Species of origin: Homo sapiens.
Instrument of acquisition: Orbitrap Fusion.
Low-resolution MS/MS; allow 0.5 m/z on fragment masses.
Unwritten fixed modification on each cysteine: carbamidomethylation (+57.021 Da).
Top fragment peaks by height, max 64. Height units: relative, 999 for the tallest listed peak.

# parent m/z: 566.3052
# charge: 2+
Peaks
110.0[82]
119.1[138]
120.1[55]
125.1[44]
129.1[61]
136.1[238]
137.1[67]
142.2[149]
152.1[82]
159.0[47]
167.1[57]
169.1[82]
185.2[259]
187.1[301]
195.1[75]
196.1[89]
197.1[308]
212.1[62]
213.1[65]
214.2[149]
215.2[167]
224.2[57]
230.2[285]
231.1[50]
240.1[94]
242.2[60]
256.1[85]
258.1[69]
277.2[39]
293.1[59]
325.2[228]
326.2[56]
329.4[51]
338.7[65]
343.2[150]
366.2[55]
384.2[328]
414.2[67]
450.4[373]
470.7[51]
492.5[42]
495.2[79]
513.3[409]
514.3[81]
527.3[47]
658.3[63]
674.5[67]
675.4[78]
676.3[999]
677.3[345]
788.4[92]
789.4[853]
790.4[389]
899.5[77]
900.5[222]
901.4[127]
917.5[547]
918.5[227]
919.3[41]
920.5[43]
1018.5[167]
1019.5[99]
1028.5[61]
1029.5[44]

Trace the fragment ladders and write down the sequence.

The precursor, m/z 566.3052 with charge state 2+, has neutral mass 1130.596 Da.

Reading the y ions from the C-terminus, with water plus a proton (19.018) as the start:
y? 185.2: +166.2 = a gap, not read here
y? 256.1: +70.9 = A
y? 384.2: +128.1 = K/Q
y? 513.3: +129.1 = E
y? 676.3: +163.0 = Y
y? 789.4: +113.1 = L/I
y? 917.5: +128.1 = K/Q
y? 1018.5: +101.0 = T
Last y ion to MH+: 113.1 = L/I

Take a proton (1.007) as the start and read the b series from the N-terminus:
b2 215.2: +214.2 = a gap consistent with D + V, or L/I + T
b3 343.2: +128.0 = K/Q

From these steps alone: LT(K/Q)LYE(K/Q)A[166.2]. Each L may be isoleucine.

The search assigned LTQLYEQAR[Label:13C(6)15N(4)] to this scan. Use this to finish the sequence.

R[Label:13C(6)15N(4)] weighs 166.109, for the gap of 166.2.
Whole peptide: calculated 1130.596 Da, measured 1130.596.

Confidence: 0.99
Identified fragments: 136.1 imm. Y | 167.1 y(1)-H2O | 185.2 y(1) | 187.1 a(2) | 197.1 b(2)-H2O | 215.2 b(2) | 256.1 y(2) | 325.2 b(3)-H2O | 338.7 y(5)^2 | 343.2 b(3) | 366.2 y(3)-H2O | 384.2 y(3) | 450.4 y(7)-H2O^2 | 495.2 y(4)-H2O | 513.3 y(4) | 514.3 y(4) iso1 | 658.3 y(5)-H2O | 676.3 y(5) | 677.3 y(5) iso1 | 789.4 y(6) | 790.4 y(6) iso1 | 899.5 y(7)-H2O | 900.5 y(7)-NH3 | 901.4 y(7)-NH3 iso1 | 917.5 y(7) | 918.5 y(7) iso1 | 1018.5 y(8) | 1019.5 y(8) iso1